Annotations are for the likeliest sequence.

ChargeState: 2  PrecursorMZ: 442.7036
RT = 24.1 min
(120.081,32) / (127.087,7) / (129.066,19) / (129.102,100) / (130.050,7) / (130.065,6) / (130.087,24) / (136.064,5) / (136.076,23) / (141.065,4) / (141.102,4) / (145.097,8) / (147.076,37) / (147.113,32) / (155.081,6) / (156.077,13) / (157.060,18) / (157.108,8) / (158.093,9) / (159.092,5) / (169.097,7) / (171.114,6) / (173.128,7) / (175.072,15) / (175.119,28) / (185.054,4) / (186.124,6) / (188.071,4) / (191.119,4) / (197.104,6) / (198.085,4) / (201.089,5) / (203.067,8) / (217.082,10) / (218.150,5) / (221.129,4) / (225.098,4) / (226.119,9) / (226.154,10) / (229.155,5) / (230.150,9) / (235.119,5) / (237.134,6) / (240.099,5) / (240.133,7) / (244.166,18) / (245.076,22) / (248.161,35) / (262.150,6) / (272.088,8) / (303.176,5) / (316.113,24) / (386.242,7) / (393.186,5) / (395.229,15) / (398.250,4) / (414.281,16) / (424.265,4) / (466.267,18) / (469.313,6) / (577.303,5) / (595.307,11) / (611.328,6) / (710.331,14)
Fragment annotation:
- y1, 147.11
- y2, 248.16
- y3, 395.23
- y4, 466.27
- y5, 595.31
- y6, 710.33
- b2, 175.07
- y1-H2O, 129.10
- y1-NH3, 130.09
- y2-H2O, 230.15
- y5-H2O, 577.30
- b2-H2O, 157.06
- b3-H2O, 272.09
- a2, 147.08
- int. DEA, 316.11
- F immonium, 120.08
Top candidate: SSDEAFTK
Conf.: 99%
Also possible: none close
Calculated mass: 883.3923 Da; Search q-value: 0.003; Precursor neutral mass: 883.393 Da; Residues whose order the peaks leave open: none

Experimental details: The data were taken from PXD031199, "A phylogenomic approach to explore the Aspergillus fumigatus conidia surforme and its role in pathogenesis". Sample details: material: conidial surface peptides (trypsin shaving); medium: potato dextrose agar. The peptides result from digestion with trypsin. The spectra were recorded on Q Exactive HF.